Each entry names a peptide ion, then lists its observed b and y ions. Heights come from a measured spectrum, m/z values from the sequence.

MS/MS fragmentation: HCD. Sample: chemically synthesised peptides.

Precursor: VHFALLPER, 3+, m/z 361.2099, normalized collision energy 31
175.119	40	y1
201.111	22	y3++
237.135	31	b2
304.162	18	y2
384.203	29	b3
401.214	100	y3
455.240	35	b4
514.298	4	y4
568.324	17	b5
627.382	1	y5
681.408	1	b6

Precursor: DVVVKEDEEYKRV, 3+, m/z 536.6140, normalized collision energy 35
118.086	1	y1
215.103	54	b2
274.187	8	y2
283.176	9	y4++
314.171	16	b3
347.698	1	y5++
402.282	11	y3
412.219	5	y6++
413.239	2	b4
469.733	3	y7++
522.248	1	b9++
534.254	11	y8++
565.346	19	y4
598.301	100	y9++
647.836	57	y10++
670.377	1	b6
694.388	10	y5
697.370	39	y11++
746.904	1	y12++
785.404	3	b7
823.431	11	y6
914.447	1	b8
938.458	18	y7
1067.500	30	y8
1195.595	11	y9
1294.664	1	y10

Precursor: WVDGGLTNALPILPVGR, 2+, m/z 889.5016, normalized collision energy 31
175.119	3	y1
232.140	5	y2
286.155	7	b2
331.209	1	y3
401.182	3	b3
428.262	59	y4
458.203	1	b4
515.225	2	b5
541.346	14	y5
628.309	3	b6
654.430	2	y6
729.357	2	b7
751.482	100	y7
843.400	1	b8
864.567	21	y8
914.437	4	b9
935.604	14	y9
1027.521	2	b10
1049.647	16	y10
1124.573	1	b11
1150.694	24	y11
1237.658	1	b12
1263.778	5	y12
1320.800	3	y13
1350.742	1	b13
1377.821	7	y14
1492.848	16	y15
1591.917	1	y16

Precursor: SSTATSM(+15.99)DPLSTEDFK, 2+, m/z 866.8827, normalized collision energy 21
147.113	24	y1
294.181	44	y2
347.156	32	b4
409.208	22	y3
448.204	39	b5
535.236	13	b6
538.251	36	y4
639.298	45	y5
682.271	10	b7
693.808	37	y12++
726.330	73	y6
729.327	40	y13++
779.851	65	y14++
797.298	57	b8
936.467	99	y8
1007.435	32	b10
1051.494	68	y9
1198.530	47	y10
1285.562	100	y11
1324.557	8	b13
1386.609	48	y12

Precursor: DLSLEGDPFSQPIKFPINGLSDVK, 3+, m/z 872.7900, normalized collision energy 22
147.113	3	y1
229.118	74	b2
246.181	12	y2
316.150	74	b3
429.234	28	b4
471.766	8	y9++
545.301	4	y10++
558.277	55	b5
609.348	9	y11++
615.298	9	b6
618.346	2	y6
714.417	23	y13++
730.325	21	b7
764.388	2	b14++
778.446	3	y14++
821.962	5	y15++
837.922	6	b15++
942.525	29	y9
942.991	4	b17++
944.022	68	y17++
1001.536	17	y18++
1030.047	100	y19++
1089.594	6	y10
1094.568	64	y20++
1151.110	19	y21++
1189.537	5	b11
1399.674	3	b13

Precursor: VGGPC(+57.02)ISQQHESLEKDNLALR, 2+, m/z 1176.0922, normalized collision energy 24
175.119	24	y1
288.203	10	y2
359.240	14	y3
584.286	26	b6
586.367	100	y5
701.394	17	y6
799.377	16	b8
829.489	36	y7
884.453	11	y15++
927.435	28	b9
958.532	26	y8
1064.494	33	b10
1069.537	35	y18++
1098.047	65	y19++
1126.558	25	y20++
1158.648	58	y10
1193.537	38	b11
1287.690	20	y11
1393.653	16	b13
1424.749	39	y12
1522.695	18	b14
1650.790	17	b15
1680.866	11	y14
1767.898	19	y15

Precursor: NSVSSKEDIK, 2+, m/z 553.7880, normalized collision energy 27
147.113	22	y1
202.082	23	b2
260.197	100	y2
301.151	19	b3
388.183	6	b4
453.251	27	y8++
496.767	27	y9++
504.266	4	y4
719.393	6	y6
806.425	85	y7
847.379	95	b8
905.494	37	y8
960.463	7	b9

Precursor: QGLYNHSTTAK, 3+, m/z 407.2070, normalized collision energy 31
147.113	68	y1
218.150	23	y2
319.198	11	y3
322.672	40	y6++
379.693	69	y7++
420.245	17	y4
461.225	100	y8++
507.277	55	y5
517.767	15	y9++
546.278	13	y10++
644.336	35	y6
758.379	22	y7
921.442	8	y8

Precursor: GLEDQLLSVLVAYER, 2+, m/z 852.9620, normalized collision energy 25
171.113	20	b2
175.119	11	y1
467.225	15	y3
538.262	51	y4
543.241	12	b5
637.330	37	y5
656.325	20	b6
750.414	50	y6
767.909	38	y13++
769.409	15	b7
849.483	18	y7
936.515	100	y8
1049.599	77	y9
1162.683	74	y10

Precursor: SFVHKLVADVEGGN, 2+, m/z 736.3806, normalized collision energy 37
133.061	100	y1
190.082	30	y2
235.108	34	b2
247.104	24	y3
334.176	5	b3
376.146	10	y4
406.245	3	b7++
441.763	6	b8++
471.235	41	b4
475.215	2	y5
499.277	24	b9++
548.811	3	b10++
599.330	33	b5
661.279	1	y7
670.354	1	b13++
712.414	36	b6
811.482	21	b7
882.520	14	b8
997.547	21	b9
1001.526	3	y10
1096.615	7	b10
1138.585	2	y11
1225.658	3	b11
1237.654	1	y12
1282.679	1	b12
1339.700	1	b13

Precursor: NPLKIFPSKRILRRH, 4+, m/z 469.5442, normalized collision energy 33
156.077	100	y1
212.103	7	b2
312.178	4	y2
325.187	11	b3
388.247	10	y9+++
437.270	24	y10+++
474.965	53	y11+++
517.663	61	y12+++
533.341	1	y8++
555.358	35	y13+++
574.033	2	b14+++
581.868	21	y9++
587.709	11	y14+++
655.402	13	y10++
704.445	1	b12++
711.944	12	y11++
775.991	4	y12++

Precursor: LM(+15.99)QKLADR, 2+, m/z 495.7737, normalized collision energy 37
175.119	100	y1
361.183	16	y3
439.232	57	y7++
474.267	73	y4
602.362	69	y5
730.421	68	y6

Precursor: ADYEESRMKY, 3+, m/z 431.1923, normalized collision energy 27
182.081	34	y1
187.071	27	b2
310.176	5	y2
342.679	5	y5++
350.135	1	b3
407.200	12	y6++
441.217	2	y3
471.721	37	y7++
553.253	100	y8++
555.748	1	b9++
597.318	3	y4
610.766	65	y9++
684.350	20	y5
813.392	48	y6
942.435	33	y7